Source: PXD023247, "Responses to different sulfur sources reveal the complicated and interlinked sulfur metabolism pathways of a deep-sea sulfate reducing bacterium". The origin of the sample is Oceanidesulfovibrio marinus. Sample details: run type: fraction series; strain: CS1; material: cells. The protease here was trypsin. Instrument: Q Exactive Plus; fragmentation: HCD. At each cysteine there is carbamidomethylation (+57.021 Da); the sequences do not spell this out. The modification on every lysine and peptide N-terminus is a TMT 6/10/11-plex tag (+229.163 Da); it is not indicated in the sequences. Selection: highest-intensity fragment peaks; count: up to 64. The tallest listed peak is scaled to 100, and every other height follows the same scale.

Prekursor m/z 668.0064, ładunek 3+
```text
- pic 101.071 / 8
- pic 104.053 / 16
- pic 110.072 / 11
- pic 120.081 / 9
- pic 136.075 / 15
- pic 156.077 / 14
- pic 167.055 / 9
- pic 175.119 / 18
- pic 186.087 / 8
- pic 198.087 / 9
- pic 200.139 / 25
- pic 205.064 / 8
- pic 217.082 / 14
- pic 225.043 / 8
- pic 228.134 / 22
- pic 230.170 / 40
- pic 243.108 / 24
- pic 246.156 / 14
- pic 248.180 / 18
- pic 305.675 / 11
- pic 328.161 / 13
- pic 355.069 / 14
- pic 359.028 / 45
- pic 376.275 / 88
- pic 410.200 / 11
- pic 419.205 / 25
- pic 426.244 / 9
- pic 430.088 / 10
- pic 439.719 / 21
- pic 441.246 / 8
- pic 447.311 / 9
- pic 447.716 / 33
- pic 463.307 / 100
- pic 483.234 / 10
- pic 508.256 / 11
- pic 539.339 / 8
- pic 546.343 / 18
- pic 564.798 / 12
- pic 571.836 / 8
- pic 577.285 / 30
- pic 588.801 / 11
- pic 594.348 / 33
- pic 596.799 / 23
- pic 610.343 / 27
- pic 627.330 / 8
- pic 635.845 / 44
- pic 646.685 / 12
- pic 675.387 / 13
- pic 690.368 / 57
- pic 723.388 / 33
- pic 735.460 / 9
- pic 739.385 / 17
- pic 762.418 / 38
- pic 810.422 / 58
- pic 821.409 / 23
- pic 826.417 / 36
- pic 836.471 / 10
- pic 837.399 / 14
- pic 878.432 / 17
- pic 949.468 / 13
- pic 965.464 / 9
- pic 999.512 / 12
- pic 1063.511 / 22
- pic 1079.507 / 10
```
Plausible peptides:
  M[+15.9949]AEIMGANISEM[+15.9949]SK (prob. 90%)
  M[+15.9949]AEIM[+15.9949]GANISEMSK (prob. 5%)
Modified residues: oxidation on M1 and oxidation on M12
Mass error: -0.6 ppm
Bond coverage: 11 of 13
From protein: Iron-containing alcohol dehydrogenase (DQK91_21595, A0A6P1Z9T4)
Position in protein: 307-320
Organism: Oceanidesulfovibrio marinus
Measured neutral mass: 2000.997 Da
Order not shown by the fragments: M1-E3
Annotated peaks for the leading candidate:
376.275  y1 +K
463.307  y2 +S
610.343  y3 +M[+15.9949]
305.675  y3^2+
739.385  y4 +E
826.417  y5 +S
577.285  b3 +M[+15.9949]AE
690.368  b4 +I
821.409  b5 +M
878.432  b6 +G
949.468  b7 +A
1063.511  b8 +N
546.343  y3-64
675.387  y4-64
762.418  y5-64
999.512  b8-64
243.108  int GAN
104.053  Imm-M
230.170  cleaved tag